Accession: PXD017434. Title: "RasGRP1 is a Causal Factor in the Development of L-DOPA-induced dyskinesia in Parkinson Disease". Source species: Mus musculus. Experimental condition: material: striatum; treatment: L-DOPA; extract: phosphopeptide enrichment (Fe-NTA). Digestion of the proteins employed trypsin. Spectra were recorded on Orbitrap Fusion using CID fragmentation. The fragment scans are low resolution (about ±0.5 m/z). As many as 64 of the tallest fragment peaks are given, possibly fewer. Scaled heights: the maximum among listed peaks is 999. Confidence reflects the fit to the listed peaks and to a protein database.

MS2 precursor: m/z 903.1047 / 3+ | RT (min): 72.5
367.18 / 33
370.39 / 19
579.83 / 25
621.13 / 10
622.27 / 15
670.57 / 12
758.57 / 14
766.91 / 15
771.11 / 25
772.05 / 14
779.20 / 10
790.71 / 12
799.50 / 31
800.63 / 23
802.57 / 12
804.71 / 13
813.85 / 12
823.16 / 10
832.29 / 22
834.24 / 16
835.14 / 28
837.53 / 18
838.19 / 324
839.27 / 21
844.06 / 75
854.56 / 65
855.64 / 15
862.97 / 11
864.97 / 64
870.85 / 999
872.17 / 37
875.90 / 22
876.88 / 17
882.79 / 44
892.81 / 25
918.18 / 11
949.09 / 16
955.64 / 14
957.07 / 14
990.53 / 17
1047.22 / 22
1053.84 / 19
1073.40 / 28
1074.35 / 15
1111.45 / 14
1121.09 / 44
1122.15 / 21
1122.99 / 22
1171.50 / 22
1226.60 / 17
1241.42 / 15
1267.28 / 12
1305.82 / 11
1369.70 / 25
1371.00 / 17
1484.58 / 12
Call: (+229.16)-HPS(+79.97)S(+79.97)QLAGPGVEGGEGTQK(+229.16)PR, leaning / (+229.16)-HPS(+79.97)SQLAGPGVEGGEGT(+79.97)QK(+229.16)PR, doubtful / (+229.16)-HPSS(+79.97)QLAGPGVEGGEGT(+79.97)QK(+229.16)PR, doubtful
Localization is not certain.
Source protein: Proline-rich transmembrane protein 2 (Prrt2, E9PUL5); Measured neutral mass: 2706.292 Da
Annotation (first sequence):
367.18 / 33 (b1)
370.39 / 19 (?)
579.83 / 25 (y9²⁺)
621.13 / 10 (?)
622.27 / 15 (?)
670.57 / 12 (?)
758.57 / 14 (?)
766.91 / 15 (?)
771.11 / 25 (y13²⁺)
772.05 / 14 (?)
779.20 / 10 (?)
790.71 / 12 (?)
799.50 / 31 (y14²⁺)
800.63 / 23 (?)
802.57 / 12 (?)
804.71 / 13 (?)
813.85 / 12 (?)
823.16 / 10 (?)
832.29 / 22 (b14²⁺)
834.24 / 16 (?)
835.14 / 28 (y15²⁺)
837.53 / 18 (?)
838.19 / 324 (?)
839.27 / 21 (?)
844.06 / 75 (?)
854.56 / 65 (?)
855.64 / 15 (?)
862.97 / 11 (?)
864.97 / 64 (?)
870.85 / 999 (prec-H3PO4³⁺)
872.17 / 37 (?)
875.90 / 22 (?)
876.88 / 17 (?)
882.79 / 44 (?)
892.81 / 25 (?)
918.18 / 11 (?)
949.09 / 16 (?)
955.64 / 14 (?)
957.07 / 14 (?)
990.53 / 17 (?)
1047.22 / 22 (?)
1053.84 / 19 (?)
1073.40 / 28 (y19-H3PO4²⁺)
1074.35 / 15 (?)
1111.45 / 14 (?)
1121.09 / 44 (?)
1122.15 / 21 (?)
1122.99 / 22 (y19²⁺)
1171.50 / 22 (y20²⁺)
1226.60 / 17 (?)
1241.42 / 15 (?)
1267.28 / 12 (?)
1305.82 / 11 (?)
1369.70 / 25 (y11-NH3)
1371.00 / 17 (?)
1484.58 / 12 (?)